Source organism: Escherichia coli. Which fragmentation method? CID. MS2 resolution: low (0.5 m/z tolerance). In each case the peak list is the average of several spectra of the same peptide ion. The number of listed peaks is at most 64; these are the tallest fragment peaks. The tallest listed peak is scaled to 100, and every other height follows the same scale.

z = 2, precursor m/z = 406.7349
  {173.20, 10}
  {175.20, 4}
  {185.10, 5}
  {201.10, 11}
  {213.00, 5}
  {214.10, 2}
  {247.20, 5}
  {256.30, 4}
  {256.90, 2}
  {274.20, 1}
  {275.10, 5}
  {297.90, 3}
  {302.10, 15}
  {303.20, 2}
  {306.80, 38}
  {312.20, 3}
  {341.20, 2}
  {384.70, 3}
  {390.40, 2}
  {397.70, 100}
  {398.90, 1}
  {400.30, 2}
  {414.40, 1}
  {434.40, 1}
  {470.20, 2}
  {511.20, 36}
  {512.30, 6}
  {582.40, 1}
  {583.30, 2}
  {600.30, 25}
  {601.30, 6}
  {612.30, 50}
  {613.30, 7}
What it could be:
1. TVTPAAPR, 98%
Elemental formula: C35H61N11O11
Calculated mass: 811.4552 Da
Intensity explained: 78%
Bond coverage: 4 of 7
Order not fixed by the main ion series: T1-V2, P4-A5, A6-P7
Peak assignments:
a2	173.20
y1	175.20
b2	201.10
y5²⁺	256.30
b3	302.10
y6²⁺	306.80
precursor-H2O²⁺	397.70
b5	470.20
y5	511.20
y5 iso1	512.30
y6	612.30
y6 iso1	613.30